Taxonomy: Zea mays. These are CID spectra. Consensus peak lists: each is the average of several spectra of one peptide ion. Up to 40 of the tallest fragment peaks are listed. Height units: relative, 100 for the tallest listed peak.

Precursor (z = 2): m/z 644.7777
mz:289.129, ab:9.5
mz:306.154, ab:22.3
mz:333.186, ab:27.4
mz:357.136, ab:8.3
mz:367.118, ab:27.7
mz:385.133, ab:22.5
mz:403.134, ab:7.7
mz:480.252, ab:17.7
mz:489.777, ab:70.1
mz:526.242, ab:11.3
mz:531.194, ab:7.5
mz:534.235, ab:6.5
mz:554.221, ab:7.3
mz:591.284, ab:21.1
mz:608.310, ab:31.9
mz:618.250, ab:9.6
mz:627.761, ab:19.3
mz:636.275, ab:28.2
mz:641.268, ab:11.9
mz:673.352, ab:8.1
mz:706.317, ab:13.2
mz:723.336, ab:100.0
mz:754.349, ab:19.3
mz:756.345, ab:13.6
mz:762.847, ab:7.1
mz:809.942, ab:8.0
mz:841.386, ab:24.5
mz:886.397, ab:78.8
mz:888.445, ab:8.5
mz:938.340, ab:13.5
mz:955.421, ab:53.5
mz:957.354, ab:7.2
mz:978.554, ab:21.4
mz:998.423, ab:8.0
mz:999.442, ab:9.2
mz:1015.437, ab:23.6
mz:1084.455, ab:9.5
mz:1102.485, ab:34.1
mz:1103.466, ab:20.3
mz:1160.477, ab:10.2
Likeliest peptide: EGSEYDQFWK
Match confidence: secure, 99%
Chemical formula: C59H77N13O20
Calculated monoisotopic mass: 1287.5408 Da
Share of listed intensity explained: 43%
Bond coverage: 6 of 9
Order taken from the database: E1-S3, W9-K10
What each peak is: 333.186 y2 | 385.133 b4-H2O | 480.252 y3 | 554.221 internal YDQF | 591.284 y4-NH3 | 608.310 y4 | 706.317 y5-NH3 | 723.336 y5 | 886.397 y6 | 938.340 b8-H2O | 1015.437 y7 | 1084.455 y8-H2O